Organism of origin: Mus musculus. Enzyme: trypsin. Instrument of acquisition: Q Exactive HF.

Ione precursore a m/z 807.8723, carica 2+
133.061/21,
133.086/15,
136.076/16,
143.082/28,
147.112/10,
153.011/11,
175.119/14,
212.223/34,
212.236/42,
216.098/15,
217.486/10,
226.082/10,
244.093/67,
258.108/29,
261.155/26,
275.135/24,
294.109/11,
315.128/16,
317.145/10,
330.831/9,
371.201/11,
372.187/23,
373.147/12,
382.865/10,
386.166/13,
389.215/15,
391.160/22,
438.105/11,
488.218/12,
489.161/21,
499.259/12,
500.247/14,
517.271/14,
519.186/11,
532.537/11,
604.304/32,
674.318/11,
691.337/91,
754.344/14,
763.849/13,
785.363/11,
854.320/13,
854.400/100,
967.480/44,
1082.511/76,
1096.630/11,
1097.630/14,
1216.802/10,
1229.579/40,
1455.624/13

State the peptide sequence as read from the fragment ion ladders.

In neutral form, the 2+ precursor at m/z 807.8723 has a mass of 1613.730 Da.

Take water plus a proton (19.018) as the start and read the y series from the C-terminus:
y1 147.112: +128.094 = K
y2 261.155: +114.043 = N
y3 389.215: +128.060 = Q
y4 517.271: +128.056 = Q
y5 604.304: +87.033 = S
y6 691.337: +87.033 = S
y7 854.400: +163.063 = Y
y8 967.480: +113.080 = L/I
y9 1082.511: +115.031 = D
y10 1229.579: +147.068 = F
Between the last y ion and the whole peptide (MH+): 385.16 = a stretch of undetermined residues

b series, reading in from the N-terminus, initial value a proton (1.007):
b2 143.082: +142.075 = perhaps A + A
b3 258.108: +115.026 = D
b4 386.166: +128.058 = Q

The steps fix {142.075}DQFDLYSSQQNK, where a mass stands for residues that they leave open. Each L may be isoleucine.

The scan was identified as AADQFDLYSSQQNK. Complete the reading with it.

Gap 142.075 -> AA (142.074)
The whole peptide comes to 1613.732 Da, against 1613.730 measured.

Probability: 99%
Assignments: 147.112 = y1, 261.155 = y2, 389.215 = y3, 517.271 = y4, 604.304 = y5, 691.337 = y6, 854.400 = y7, 967.480 = y8, 1082.511 = y9, 1229.579 = y10, 143.082 = b2, 258.108 = b3, 386.166 = b4, 371.201 = y3-H2O, 372.187 = y3-NH3, 499.259 = y4-H2O, 500.247 = y4-NH3, 1455.624 = y12-NH3, 216.098 = internal SQ, 244.093 = internal DQ, 315.128 = internal ADQ, 391.160 = internal DQF, 136.076 = Imm-Y